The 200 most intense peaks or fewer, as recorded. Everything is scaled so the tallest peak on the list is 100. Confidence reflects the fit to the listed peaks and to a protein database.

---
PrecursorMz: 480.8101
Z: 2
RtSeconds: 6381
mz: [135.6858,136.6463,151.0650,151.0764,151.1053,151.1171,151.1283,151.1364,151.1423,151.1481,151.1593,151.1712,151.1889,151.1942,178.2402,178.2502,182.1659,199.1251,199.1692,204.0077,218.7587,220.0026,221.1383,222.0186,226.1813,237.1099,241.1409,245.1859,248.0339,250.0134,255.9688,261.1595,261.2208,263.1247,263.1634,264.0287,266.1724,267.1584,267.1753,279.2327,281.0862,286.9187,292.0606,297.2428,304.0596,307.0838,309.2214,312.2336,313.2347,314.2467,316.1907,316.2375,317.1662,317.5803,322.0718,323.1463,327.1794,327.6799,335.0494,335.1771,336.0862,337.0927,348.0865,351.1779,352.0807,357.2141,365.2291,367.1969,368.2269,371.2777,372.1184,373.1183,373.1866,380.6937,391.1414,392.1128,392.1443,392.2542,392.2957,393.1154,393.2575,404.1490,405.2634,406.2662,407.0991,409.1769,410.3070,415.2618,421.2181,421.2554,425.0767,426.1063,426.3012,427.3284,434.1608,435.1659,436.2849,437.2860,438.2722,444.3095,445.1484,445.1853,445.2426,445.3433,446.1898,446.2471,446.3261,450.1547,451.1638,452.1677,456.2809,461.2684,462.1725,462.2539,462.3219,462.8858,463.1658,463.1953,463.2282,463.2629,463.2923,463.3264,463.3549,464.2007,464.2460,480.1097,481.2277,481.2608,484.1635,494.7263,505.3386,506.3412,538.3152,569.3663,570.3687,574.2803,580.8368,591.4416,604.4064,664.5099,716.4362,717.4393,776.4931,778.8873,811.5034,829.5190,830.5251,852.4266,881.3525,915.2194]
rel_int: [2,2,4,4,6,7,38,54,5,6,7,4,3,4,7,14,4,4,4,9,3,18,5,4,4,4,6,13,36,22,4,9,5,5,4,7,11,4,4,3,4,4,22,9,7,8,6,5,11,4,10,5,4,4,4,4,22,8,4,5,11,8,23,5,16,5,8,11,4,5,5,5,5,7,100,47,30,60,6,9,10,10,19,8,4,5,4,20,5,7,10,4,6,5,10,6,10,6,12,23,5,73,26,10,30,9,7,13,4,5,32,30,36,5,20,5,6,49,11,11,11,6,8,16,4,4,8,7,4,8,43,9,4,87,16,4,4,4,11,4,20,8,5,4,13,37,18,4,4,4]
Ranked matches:
1) ALATVLFLI	0.80
2) VLGSVLFIL	0.10
Interpreted peaks (best match):
y2 245.1859
b4 357.2141
y3 392.2542
y3 isotope 393.2575
b5-H2O 438.2722
b5 456.2809
y4 505.3386
y4 isotope 506.3412
b6 569.3663
b6 isotope 570.3687
y5 604.4064
b7 716.4362
b7 isotope 717.4393
y7 776.4931
b8-H2O 811.5034
b8 829.5190
b8 isotope 830.5251

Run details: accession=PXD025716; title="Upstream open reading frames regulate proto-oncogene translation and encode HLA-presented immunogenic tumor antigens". The material is from Homo sapiens. Recorded for this sample: material: CD34-enriched hematopoietic progenitor cells from mobilized blood; clinical group: benign (no hematological malignancy); extract: HLA class I peptides (W6/32 immunoaffinity); method: nano-LC-MS/MS, Orbitrap Fusion Lumos, CID, positive. The peptides were analyzed without enzymatic digestion. Fragmented by CID.